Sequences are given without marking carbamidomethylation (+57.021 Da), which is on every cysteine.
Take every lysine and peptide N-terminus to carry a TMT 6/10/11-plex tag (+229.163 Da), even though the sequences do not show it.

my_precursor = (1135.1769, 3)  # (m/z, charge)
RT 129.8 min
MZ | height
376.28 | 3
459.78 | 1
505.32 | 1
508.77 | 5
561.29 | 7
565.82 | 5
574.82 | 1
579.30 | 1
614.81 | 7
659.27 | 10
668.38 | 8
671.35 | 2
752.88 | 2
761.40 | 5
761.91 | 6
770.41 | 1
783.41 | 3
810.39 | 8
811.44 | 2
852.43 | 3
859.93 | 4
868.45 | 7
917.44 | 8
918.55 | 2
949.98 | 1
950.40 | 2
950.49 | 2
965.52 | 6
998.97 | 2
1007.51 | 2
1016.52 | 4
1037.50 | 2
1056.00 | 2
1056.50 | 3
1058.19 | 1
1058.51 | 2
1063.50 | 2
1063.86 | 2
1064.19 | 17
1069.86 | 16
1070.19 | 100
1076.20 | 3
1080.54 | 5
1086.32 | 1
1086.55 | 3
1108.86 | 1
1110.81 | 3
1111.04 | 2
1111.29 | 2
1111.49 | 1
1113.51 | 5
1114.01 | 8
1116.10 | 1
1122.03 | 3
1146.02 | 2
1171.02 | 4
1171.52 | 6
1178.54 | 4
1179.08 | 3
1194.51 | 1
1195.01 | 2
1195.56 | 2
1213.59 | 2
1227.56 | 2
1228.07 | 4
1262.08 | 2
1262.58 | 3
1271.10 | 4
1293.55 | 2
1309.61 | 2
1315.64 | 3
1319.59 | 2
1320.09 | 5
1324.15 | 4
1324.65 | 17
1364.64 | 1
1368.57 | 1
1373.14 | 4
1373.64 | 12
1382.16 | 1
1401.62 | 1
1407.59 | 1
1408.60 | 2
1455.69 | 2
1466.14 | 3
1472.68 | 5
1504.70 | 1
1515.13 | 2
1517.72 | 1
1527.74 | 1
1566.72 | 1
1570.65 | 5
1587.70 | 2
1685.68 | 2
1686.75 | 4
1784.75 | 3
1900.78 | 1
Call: S[+79.9663]FDKPDIYDVDYNDDIS[+79.9663]DYEK
Est. probability: 99%
Runners-up: none
Modified residues: phosphorylation on S1 and phosphorylation on S17 | Molecular formula: C137[13C]12H220N27[15N]3O56P2 | Share of listed intensity explained: 47% | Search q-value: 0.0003 | Source protein: peptidylprolyl isomerase (PF3D7_0812500, Q8IAW1) | Organism: Plasmodium falciparum | Measured neutral mass: 3402.509 Da | Order not shown by the fragments: S1-D3, P5-D6
Peak assignments: y1 at 376.28, y2 at 505.32, y3 at 668.38, y4 at 783.41, y5 at 950.40, y6 at 1063.50, y8 at 1293.55, y9 at 1407.59, y10 at 1570.65, y11 at 1685.68, y12 at 1784.75, y17^2+ at 1194.51, y18^2+ at 1373.14, b3 at 659.27, b4 at 1016.52, b4^2+ at 508.77, b6^2+ at 614.81, b7^2+ at 671.35, b8^2+ at 752.88, b9^2+ at 810.39, b10^2+ at 859.93, b11^2+ at 917.44, b12^2+ at 998.97, b13^2+ at 1056.00, b14^2+ at 1113.51, b15^2+ at 1171.02, b16^2+ at 1227.56, b18^2+ at 1368.57, y5-98 at 852.43, y6-98 at 965.52, y7-98 at 1080.54, y9-98 at 1309.61, y10-98 at 1472.68, y11-98 at 1587.70, y18-98^2+ at 1324.15, b3-98 at 561.29, b4-98 at 918.55, b4-98^2+ at 459.78, b6-98^2+ at 565.82, b9-98^2+ at 761.40, b11-98^2+ at 868.45, b12-98^2+ at 949.98, b15-98^2+ at 1122.03, b17-98^2+ at 1262.08, b18-98^2+ at 1319.59, b9-98^2+ isotope at 761.91, b12-98^2+ isotope at 950.49, b13^2+ isotope at 1056.50, b14^2+ isotope at 1114.01, b15^2+ isotope at 1171.52, y17^2+ isotope at 1195.01, b16^2+ isotope at 1228.07, b17-98^2+ isotope at 1262.58, b18-98^2+ isotope at 1320.09, y9 isotope at 1408.60

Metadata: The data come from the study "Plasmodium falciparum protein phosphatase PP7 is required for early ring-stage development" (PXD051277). In terms of species, the sample is from Plasmodium falciparum 3D7. Experimental condition: strain: 3D7 DiCre PP7-HA:loxP; material: schizonts (saponin-lysed parasite pellet); medium: RPMI 1640 with Albumax II in human erythrocytes; extract: SMOAC phosphopeptide enrichment, basic reversed-phase fractionation; tmt channels: vehicle (DMSO) vs rapamycin-induced PP7 disruption, 5 each; fraction: fraction 4. Protease: trypsin. Instrument and fragmentation method: Orbitrap Eclipse, CID.